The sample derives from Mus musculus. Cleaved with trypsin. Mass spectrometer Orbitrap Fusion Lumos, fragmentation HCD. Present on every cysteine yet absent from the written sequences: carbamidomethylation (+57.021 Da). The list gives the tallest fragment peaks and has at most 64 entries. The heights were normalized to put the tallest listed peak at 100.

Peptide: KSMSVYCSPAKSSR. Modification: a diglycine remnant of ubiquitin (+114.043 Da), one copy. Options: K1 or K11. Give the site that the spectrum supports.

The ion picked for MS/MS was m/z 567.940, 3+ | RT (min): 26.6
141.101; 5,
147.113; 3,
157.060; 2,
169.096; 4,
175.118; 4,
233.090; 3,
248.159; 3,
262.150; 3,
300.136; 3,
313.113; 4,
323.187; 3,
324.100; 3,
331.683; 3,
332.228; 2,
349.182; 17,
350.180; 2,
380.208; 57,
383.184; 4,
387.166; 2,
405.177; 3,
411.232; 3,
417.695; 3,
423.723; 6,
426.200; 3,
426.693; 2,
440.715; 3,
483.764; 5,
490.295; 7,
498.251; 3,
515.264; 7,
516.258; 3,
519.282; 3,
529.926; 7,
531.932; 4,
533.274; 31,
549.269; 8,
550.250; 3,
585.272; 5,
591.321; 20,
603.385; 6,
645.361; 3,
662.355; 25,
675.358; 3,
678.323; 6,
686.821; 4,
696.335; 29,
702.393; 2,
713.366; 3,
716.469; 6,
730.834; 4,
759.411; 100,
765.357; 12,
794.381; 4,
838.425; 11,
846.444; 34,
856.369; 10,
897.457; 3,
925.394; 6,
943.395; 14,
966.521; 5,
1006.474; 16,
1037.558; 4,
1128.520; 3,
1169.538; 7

The modified residue is K11: KSMSVYCSPAK(gg)SSR. Checked against y6^2 at 380.208, y6 at 759.411 and y7 at 846.444: K11 fits, no fit for K1.

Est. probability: 99%
Fragment annotation:
| m/z | ion |
|---|---|
| 175.118 | y1 +R |
| 262.150 | y2 +S |
| 349.182 | y3 +S |
| 591.321 | y4 +K(gg) |
| 662.355 | y5 +A |
| 331.683 | y5^2 |
| 759.411 | y6 +P |
| 380.208 | y6^2 |
| 846.444 | y7 +S |
| 423.723 | y7^2 |
| 1006.474 | y8 +C |
| 1169.538 | y9 +Y |
| 585.272 | y9^2 |
| 678.323 | y11^2 +SV |
| 533.274 | b5 |
| 696.335 | b6 +Y |
| 856.369 | b7 +C |
| 943.395 | b8 +S |
| 515.264 | b5-H2O |
| 925.394 | b8-H2O |
| 141.101 | internal-PA-CO |
| 169.096 | internal-PA |
| 324.100 | internal-YC |
| 405.177 | internal-SMSV |
| 411.232 | internal-PAK(gg) |